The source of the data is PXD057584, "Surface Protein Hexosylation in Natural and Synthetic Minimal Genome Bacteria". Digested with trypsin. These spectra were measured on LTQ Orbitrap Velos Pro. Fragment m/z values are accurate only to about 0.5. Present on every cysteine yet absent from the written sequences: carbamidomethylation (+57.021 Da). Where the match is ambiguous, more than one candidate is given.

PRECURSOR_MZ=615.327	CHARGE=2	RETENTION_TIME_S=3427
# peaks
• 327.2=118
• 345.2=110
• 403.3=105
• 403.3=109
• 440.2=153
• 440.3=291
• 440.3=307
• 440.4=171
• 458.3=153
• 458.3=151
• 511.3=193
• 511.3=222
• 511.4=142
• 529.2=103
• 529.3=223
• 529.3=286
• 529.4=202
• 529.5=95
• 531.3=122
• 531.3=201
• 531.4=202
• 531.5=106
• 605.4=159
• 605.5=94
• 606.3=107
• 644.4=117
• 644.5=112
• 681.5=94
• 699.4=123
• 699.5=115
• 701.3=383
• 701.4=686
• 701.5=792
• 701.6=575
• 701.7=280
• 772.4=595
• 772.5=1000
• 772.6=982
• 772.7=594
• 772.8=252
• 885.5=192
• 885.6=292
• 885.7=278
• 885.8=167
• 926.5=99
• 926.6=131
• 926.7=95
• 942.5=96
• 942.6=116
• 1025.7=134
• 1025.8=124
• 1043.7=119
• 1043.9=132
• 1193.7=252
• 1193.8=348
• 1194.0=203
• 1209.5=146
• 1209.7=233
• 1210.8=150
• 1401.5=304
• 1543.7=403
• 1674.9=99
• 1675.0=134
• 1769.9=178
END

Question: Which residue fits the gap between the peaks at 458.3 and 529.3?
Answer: Subtraction gives 71.0, which matches the residue mass of alanine (A) (71.0).

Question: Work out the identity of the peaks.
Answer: 772.5 = y7+; 701.5 = y6+; 440.3 = b5-H2O+; 885.6 = y8+; 529.3 = b6+; 511.3 = b6-H2O+; 531.4 = y4+; 458.3 = b5+; 1025.7 = y10-H2O+; 1043.9 = y10+; 926.6 = b10+; 699.4 = b8+; 327.2 = b4-H2O+; 644.4 = y5+; 345.2 = b4+; 403.3 = y3+; 681.5 = b8-H2O+

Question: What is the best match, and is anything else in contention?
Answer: DAGTIAGLQVER - secure

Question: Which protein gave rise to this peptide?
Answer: Chaperone protein DnaK (dnaK, Q6MT06, Mycoplasma mycoides), residues 132 to 143.